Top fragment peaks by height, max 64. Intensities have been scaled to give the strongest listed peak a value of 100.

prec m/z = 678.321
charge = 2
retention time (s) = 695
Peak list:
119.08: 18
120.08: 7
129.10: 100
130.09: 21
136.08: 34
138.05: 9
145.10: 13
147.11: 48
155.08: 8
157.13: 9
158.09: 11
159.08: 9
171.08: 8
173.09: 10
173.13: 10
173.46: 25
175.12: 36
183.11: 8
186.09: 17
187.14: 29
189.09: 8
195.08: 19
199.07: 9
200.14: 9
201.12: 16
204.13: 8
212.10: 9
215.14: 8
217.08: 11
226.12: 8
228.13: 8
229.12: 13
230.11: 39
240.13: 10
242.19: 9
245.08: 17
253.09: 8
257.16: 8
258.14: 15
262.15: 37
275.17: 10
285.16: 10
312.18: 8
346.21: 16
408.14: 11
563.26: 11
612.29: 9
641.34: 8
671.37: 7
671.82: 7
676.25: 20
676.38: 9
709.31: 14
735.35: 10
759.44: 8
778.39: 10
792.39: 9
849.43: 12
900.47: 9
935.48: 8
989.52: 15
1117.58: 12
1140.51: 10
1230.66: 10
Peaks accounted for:
175.12  y1
312.18  y2
641.34  y5
778.39  y6
849.43  y7
245.08  b2
408.14  b3
158.09  y1-NH3
612.29  y10-NH3++
217.08  a2
136.08  imm. Y
Peptide: DEYVAHVTEHR
Match confidence: secure, 99%
Alternative assignments: none in contention
PTMs: none
Intensity explained: 18%
Bonds covered: 7 of 10
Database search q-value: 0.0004
Order not fixed by the main ion series: D1-E2, V7-E9

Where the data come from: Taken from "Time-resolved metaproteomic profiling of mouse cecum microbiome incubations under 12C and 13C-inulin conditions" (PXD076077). Digested with trypsin. The instrument was Orbitrap Fusion, and the fragmentation method was HCD.